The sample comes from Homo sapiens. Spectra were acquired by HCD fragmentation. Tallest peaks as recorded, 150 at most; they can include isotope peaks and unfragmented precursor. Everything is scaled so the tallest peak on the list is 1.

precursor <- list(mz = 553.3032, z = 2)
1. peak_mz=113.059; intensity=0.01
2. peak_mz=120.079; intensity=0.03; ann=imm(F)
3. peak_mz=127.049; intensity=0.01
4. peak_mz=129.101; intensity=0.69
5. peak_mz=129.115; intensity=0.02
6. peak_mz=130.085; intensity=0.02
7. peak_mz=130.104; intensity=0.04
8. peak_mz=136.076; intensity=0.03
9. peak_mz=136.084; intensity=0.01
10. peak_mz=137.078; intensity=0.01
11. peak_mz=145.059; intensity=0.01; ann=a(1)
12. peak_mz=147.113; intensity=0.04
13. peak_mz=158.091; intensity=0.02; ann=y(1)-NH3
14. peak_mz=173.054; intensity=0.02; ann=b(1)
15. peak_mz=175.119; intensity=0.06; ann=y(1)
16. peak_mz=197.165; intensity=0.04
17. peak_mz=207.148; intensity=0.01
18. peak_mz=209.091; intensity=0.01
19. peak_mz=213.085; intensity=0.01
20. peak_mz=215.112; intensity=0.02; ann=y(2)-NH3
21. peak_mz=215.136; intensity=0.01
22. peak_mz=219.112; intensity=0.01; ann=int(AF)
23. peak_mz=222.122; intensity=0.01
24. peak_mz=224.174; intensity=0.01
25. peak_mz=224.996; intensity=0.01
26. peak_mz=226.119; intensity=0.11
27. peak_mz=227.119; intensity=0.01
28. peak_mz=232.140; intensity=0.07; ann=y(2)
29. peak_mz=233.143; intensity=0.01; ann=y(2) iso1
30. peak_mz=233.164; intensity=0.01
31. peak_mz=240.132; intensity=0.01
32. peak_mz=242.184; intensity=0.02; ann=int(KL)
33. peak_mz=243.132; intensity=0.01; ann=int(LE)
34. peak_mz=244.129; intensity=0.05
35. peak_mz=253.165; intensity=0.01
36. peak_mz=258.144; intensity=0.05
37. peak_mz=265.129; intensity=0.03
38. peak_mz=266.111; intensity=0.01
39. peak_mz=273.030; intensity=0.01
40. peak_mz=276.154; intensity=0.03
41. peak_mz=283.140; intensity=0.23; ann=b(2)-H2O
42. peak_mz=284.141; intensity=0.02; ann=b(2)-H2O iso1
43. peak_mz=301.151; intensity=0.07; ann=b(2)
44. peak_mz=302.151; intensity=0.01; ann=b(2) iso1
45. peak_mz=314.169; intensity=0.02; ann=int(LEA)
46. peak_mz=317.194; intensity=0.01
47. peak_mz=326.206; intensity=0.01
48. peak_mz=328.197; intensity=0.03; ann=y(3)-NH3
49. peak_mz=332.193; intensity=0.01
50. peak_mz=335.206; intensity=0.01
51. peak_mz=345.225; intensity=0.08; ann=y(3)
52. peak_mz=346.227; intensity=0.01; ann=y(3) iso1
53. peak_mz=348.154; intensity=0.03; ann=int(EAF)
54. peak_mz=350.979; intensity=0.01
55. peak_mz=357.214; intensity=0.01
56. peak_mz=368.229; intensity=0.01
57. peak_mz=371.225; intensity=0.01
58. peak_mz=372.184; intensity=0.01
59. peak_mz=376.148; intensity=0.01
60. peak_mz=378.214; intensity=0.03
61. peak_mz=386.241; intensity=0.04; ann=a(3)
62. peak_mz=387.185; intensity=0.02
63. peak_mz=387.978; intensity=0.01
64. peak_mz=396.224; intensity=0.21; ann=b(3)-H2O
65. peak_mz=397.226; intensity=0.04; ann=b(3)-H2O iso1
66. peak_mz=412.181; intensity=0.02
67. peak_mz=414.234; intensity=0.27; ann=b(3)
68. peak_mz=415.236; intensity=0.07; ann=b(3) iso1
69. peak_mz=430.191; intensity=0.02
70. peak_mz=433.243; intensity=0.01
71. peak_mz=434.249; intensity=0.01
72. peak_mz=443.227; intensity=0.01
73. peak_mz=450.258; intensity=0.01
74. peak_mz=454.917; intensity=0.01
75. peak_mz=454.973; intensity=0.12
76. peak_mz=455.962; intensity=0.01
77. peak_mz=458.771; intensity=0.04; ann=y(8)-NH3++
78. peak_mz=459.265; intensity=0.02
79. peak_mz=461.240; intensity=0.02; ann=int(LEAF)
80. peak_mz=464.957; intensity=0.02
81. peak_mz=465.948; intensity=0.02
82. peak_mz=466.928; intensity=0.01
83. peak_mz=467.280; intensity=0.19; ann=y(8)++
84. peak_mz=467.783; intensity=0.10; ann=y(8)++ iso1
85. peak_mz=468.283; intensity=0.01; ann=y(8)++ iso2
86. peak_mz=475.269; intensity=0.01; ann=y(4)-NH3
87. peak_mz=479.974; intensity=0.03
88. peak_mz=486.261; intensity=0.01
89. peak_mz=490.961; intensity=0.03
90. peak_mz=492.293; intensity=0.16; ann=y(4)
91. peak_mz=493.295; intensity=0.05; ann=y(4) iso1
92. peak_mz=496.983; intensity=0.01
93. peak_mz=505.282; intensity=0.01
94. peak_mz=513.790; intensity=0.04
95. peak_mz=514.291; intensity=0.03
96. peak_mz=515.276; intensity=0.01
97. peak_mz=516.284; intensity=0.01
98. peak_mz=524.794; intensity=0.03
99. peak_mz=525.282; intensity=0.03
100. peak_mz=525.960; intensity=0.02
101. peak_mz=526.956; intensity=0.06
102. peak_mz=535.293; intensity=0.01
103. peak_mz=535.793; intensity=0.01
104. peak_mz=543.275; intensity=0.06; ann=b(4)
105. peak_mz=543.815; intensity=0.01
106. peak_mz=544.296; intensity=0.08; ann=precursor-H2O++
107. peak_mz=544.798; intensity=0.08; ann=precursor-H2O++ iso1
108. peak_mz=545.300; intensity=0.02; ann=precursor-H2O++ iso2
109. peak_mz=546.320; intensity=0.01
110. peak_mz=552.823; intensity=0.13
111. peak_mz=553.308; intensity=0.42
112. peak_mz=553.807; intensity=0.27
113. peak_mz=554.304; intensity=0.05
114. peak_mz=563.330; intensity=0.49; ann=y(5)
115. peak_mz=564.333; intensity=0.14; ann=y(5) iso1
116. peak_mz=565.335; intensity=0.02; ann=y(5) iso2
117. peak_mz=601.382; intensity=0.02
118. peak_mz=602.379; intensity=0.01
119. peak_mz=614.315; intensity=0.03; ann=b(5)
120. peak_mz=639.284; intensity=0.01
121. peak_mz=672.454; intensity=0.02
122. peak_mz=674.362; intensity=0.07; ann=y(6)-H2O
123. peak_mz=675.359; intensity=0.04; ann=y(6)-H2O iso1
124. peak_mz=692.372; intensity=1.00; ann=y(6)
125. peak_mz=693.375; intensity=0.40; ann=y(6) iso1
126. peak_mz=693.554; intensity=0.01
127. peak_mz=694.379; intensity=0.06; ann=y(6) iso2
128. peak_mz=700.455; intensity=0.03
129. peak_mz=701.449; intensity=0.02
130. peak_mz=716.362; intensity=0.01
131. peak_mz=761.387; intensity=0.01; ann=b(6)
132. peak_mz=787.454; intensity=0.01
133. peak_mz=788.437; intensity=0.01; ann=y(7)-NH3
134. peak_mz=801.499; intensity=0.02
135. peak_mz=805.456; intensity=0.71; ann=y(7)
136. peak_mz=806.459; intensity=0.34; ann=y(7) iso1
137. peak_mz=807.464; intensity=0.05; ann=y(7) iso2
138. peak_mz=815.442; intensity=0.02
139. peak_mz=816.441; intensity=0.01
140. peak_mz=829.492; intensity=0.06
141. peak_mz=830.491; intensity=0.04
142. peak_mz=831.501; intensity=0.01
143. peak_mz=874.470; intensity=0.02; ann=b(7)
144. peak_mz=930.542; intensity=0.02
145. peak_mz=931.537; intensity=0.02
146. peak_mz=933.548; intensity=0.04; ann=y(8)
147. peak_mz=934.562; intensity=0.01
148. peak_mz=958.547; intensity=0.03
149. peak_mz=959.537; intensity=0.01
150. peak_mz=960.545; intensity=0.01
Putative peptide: [+43.0058]-EKLEAFLGR
Estimated confidence: 99%
Chemical formula: C49H80N14O15 | Precursor mass error: -0.8 ppm | Intensity explained: 64% | Cleavages seen: 8 of 8 | Protein: Sentrin-specific protease 8 (SENP8, Q96LD8) | Position in protein: 134-142 | Protein's organism: Homo sapiens | Observed mass: 1104.592 Da | Stretches of unproven order: none